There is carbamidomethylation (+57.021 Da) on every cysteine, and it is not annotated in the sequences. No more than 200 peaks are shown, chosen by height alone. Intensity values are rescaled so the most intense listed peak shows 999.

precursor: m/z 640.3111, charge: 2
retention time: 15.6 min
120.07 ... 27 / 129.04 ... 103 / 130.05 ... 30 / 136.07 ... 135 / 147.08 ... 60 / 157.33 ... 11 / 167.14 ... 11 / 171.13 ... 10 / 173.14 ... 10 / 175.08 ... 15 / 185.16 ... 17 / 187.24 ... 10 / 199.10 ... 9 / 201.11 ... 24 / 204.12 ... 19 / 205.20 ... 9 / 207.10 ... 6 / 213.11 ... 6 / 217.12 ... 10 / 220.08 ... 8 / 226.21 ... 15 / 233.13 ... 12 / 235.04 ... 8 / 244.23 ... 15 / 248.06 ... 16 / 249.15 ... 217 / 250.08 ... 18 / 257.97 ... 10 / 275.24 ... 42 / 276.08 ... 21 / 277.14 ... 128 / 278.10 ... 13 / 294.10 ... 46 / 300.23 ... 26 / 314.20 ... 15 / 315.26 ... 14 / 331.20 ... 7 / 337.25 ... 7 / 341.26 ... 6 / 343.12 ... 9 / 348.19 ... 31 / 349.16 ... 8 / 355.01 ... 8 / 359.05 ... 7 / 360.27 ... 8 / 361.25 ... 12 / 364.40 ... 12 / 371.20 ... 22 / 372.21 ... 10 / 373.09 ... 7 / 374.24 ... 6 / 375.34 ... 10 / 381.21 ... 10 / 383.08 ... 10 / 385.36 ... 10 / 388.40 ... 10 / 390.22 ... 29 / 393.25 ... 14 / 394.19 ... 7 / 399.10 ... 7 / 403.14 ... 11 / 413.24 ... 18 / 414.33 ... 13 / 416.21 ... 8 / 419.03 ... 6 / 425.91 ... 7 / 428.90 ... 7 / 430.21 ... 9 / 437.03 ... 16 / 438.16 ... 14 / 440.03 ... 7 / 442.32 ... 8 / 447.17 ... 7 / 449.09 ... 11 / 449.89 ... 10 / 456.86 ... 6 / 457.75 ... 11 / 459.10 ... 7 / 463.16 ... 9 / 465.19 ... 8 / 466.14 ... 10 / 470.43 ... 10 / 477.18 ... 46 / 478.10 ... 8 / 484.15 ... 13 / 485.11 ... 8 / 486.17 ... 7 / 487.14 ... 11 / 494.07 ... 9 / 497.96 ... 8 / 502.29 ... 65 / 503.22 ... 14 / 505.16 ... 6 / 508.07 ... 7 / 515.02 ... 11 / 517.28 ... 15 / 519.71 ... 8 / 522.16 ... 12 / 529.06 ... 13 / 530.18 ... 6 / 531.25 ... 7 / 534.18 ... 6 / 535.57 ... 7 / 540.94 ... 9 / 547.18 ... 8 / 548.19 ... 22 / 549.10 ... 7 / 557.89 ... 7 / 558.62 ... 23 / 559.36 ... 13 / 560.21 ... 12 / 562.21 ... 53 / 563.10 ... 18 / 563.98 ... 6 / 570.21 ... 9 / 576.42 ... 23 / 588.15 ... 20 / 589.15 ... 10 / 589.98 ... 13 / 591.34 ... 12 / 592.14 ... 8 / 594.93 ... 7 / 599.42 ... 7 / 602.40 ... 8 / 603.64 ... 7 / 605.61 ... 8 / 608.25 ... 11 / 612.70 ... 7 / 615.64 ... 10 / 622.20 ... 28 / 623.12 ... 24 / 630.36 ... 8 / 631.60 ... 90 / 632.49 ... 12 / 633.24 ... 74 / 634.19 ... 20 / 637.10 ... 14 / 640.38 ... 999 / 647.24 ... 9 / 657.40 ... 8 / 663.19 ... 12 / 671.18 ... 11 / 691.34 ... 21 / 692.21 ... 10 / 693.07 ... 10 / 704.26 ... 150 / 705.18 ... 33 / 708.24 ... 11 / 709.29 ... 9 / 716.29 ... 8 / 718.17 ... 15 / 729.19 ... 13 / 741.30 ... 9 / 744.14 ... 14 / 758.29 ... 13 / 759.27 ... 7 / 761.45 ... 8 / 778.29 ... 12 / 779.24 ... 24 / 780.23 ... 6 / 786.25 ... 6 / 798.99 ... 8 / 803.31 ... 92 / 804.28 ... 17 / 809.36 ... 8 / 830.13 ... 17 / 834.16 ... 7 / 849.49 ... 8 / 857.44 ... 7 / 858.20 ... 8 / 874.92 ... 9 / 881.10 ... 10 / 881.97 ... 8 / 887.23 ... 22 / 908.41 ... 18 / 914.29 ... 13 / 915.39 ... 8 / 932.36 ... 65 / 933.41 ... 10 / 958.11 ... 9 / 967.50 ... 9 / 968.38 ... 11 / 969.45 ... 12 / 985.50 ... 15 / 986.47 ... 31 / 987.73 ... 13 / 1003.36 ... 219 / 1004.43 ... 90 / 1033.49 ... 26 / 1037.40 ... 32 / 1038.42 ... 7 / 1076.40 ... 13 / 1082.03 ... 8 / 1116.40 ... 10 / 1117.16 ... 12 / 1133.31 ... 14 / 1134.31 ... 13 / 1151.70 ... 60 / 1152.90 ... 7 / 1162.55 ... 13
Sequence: KNEEAADEVFK [high]
PTMs: none
Chemical formula: C55H86N14O21
Matched intensity: 15%
Backbone bonds with an ion: 8 of 10
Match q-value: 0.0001
Source protein: Tyrosine-protein kinase ABL1 (ABL1, P00519)
Taxon: Homo sapiens
Observed mass: 1278.608 Da
Order not shown by the fragments: A5-D7
Peak assignments:
120.07  F immonium
129.04  y1-18
147.08  y1
277.14  y2-17
294.10  y2
390.22  y7^2
393.25  y3
484.15  b4-17
576.42  y10^2
631.60  precursor-18^2
691.34  y6-17
692.21  y6-17 13C
741.30  b7-17
758.29  b7
759.27  b7 13C
779.24  y7
780.23  y7 13C
887.23  b8
908.41  y8
968.38  b9-18
986.47  b9
1037.40  y9
1038.42  y9 13C

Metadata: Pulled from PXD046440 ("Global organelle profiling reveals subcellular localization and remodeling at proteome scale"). Organisms in this study: Homo sapiens and Human coronavirus OC43. Conditions of this sample: strain: HEK293; material: cells. Enzymatic digestion was performed using trypsin. Acquisition: HCD on Orbitrap Fusion Lumos. Fragments were measured at unit resolution, so match them within 0.5 m/z.